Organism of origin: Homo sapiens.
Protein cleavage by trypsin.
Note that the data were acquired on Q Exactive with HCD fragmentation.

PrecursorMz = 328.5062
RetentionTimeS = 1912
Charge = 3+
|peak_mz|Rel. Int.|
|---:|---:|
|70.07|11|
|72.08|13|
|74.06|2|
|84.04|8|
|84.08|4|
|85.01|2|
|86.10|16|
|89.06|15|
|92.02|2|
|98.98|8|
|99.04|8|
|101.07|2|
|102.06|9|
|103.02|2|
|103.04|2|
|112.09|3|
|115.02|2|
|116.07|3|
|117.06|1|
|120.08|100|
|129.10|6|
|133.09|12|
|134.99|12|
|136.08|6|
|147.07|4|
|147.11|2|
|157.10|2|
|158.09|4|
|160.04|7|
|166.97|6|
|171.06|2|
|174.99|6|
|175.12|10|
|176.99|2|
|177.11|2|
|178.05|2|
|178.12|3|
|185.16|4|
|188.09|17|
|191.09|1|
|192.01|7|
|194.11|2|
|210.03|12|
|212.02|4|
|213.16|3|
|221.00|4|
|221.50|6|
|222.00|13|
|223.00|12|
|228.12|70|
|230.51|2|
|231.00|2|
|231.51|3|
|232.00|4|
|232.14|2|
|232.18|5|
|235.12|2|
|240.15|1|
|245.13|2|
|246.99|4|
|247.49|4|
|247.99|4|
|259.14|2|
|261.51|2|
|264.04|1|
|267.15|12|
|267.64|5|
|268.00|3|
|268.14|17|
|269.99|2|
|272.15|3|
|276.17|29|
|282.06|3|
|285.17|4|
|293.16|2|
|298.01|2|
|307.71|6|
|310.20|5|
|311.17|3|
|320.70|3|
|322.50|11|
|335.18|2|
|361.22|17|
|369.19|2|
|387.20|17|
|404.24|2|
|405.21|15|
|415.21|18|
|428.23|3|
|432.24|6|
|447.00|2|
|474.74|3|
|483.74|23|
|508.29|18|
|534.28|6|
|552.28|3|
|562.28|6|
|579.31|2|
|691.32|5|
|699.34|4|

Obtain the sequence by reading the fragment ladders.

The precursor is at m/z 328.5062, its charge is 3+, and its neutral mass is 982.497 Da.

From a start of water plus a proton (19.018), the y ions read from the C-terminal end:
y1 175.12: +156.10 = R
y2 276.17: +101.05 = T
y3 405.21: +129.04 = E
y4 552.28: +147.07 = F
y5 699.34: +147.06 = F
What is left from the last y ion to MH+: 284.16 = a gap that fits Q + R (order open)

b series from the N-terminal end, starting value H+ (1.007):
b2 285.17: +284.16 = a gap that fits Q + R (order open)
b3 432.24: +147.07 = F
b4 579.31: +147.07 = F
Last b -> MH+ - H2O (whole peptide): 386.18 = unidentified residues

That gives [284.16 Da]FFETR; these steps do not settle the rest.

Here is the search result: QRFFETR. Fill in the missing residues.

Gap 284.16 -> QR (284.160)
Peptide mass: 982.498 Da (calculated).

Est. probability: 0.99
Matched peaks: immonium T (74.06), immonium E-H2O (84.04), a1 (101.07), immonium E (102.06), immonium R-NH3 (112.09), immonium F (120.08), y1-NH3 (158.09), y1 (175.12), y2-NH3 (259.14), b2-NH3 (268.14), y2 (276.17), b2 (285.17), p-H2O(3+) (322.50), y3-H2O (387.20), a3 (404.24), y3 (405.21), b3-NH3 (415.21), y6(2+) (428.23), b3 (432.24), y4 (552.28), b4-NH3 (562.28), b4 (579.31), b5-NH3 (691.32), y5 (699.34)